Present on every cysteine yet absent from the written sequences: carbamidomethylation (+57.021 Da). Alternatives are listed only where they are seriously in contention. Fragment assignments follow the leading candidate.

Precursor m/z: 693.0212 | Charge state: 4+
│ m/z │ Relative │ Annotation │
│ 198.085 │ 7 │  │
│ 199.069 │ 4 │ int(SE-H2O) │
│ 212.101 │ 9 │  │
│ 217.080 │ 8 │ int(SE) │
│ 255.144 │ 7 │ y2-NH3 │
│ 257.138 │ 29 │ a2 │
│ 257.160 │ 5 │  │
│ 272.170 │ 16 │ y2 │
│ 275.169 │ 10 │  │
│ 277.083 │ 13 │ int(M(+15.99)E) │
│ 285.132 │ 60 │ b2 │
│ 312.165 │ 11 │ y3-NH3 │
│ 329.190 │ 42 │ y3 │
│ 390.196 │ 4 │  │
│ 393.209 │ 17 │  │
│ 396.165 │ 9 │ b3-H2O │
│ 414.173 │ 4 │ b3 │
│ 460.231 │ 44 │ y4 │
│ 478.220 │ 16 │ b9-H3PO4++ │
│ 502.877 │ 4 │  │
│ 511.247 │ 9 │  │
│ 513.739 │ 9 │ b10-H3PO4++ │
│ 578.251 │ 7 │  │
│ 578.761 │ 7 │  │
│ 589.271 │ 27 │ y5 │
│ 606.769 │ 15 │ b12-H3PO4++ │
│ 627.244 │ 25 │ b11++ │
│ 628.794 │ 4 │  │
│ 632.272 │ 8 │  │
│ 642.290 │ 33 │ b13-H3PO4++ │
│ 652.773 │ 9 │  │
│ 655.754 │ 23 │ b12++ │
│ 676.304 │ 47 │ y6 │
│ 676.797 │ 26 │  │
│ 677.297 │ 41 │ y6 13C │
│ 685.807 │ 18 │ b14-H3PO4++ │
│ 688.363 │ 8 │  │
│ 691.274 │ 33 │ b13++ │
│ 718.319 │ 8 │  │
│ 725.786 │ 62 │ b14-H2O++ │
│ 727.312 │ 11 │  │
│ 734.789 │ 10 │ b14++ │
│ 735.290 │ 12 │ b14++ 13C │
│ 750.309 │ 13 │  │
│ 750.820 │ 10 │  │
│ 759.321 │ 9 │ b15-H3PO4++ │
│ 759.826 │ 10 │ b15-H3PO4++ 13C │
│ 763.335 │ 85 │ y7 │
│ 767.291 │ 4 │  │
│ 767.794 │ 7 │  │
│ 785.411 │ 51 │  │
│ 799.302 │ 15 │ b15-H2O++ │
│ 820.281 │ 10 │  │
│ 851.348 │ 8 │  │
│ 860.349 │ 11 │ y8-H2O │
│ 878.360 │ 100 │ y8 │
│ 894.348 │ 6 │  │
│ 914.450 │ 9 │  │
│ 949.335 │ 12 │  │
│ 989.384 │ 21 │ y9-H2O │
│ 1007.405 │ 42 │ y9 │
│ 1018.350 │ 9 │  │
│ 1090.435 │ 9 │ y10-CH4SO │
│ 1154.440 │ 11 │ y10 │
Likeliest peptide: HFES(+79.97)TGRASAEGASM(+15.99)M(+15.99)EDSSEMGPR
Match confidence: 60%
Other contenders: HFESTGRAS(+79.97)AEGASM(+15.99)M(+15.99)EDSSEMGPR - 25%; HFEST(+79.97)GRASAEGASM(+15.99)M(+15.99)EDSSEMGPR - 10%
Localization is not certain.

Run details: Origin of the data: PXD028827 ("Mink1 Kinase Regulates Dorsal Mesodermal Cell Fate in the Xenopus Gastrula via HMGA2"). The specimen is from Xenopus tropicalis. Mass spectrometer: LTQ Orbitrap Elite.